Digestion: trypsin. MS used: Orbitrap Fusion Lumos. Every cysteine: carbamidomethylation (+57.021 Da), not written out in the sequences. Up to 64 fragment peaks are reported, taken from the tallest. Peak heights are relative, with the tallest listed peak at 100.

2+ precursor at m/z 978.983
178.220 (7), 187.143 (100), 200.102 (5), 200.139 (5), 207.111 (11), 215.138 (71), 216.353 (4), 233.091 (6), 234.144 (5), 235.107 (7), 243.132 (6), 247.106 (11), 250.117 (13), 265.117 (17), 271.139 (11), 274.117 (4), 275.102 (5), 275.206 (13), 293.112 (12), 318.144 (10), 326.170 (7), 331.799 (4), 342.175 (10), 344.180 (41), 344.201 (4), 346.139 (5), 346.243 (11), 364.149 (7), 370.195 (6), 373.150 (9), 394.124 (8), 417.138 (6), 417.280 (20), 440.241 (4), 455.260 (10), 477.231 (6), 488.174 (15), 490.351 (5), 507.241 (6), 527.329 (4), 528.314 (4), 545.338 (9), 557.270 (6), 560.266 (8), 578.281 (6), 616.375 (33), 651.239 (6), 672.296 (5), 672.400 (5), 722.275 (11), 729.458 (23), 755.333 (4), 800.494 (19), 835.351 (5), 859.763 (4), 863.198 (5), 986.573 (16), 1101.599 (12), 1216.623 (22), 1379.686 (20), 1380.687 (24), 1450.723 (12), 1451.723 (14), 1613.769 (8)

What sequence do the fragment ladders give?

A precursor at m/z 978.983 with charge 2+ means a neutral mass of 1955.951 Da.

The y-ion series, read from the C-terminus, with a start of 19.018 (water plus a proton):
y2 275.206: +256.188 = possibly K + K
y3 346.243: +71.037 = A
y4 417.280: +71.037 = A
y5 545.338: +128.058 = Q
y6 616.375: +71.037 = A
y7 729.458: +113.083 = L/I
y8 800.494: +71.036 = A
y9 986.573: +186.079 = W
y10 1101.599: +115.026 = D
y11 1216.623: +115.024 = D
y12 1379.686: +163.063 = Y
y13 1450.723: +71.037 = A
Spacing between the final y ion and MH+: 506.24 = an unassigned stretch

From the N-terminus, the b series, with one proton (1.007) as its origin:
b2 215.138: +214.131 = a gap that may be L/I + T (this step gives no order)
b3 344.180: +129.042 = E
b4 507.241: +163.061 = Y
b5 578.281: +71.040 = A

What the steps support is [214.131 Da]EYAYDDWALAQAA[256.188 Da]; they leave the rest open. Each L may be isoleucine.

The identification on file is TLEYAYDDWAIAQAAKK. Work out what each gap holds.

TL weighs 214.132, for the gap of 214.131.
KK weighs 256.190, for the gap of 256.188.
Peptide mass: 1955.963 Da (calculated).

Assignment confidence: high
Peak identities: a2 = 187.143, AQ internal = 200.102, AK internal = 200.139, YA-CO internal = 207.111, b2 = 215.138, YA internal = 235.107, LE internal = 243.132, EY-CO internal = 265.117, AQA internal = 271.139, EY-H2O internal = 275.102, y2 = 275.206, EY internal = 293.112, b3-H2O = 326.170, AQAA internal = 342.175, b3 = 344.180, EYA-H2O internal = 346.139, y3 = 346.243, EYA internal = 364.149, DWA internal = 373.150, YDD internal = 394.124, DDW internal = 417.138, y4 = 417.280, LEYA internal = 477.231, DDWA internal = 488.174, b4 = 507.241, y5-NH3 = 528.314, y5 = 545.338, b5-H2O = 560.266, b5 = 578.281, y6 = 616.375, y7 = 729.458, y8 = 800.494, y9 = 986.573, y10 = 1101.599, y11 = 1216.623, y12 = 1379.686, y12 iso1 = 1380.687, y13 = 1450.723, y13 iso1 = 1451.723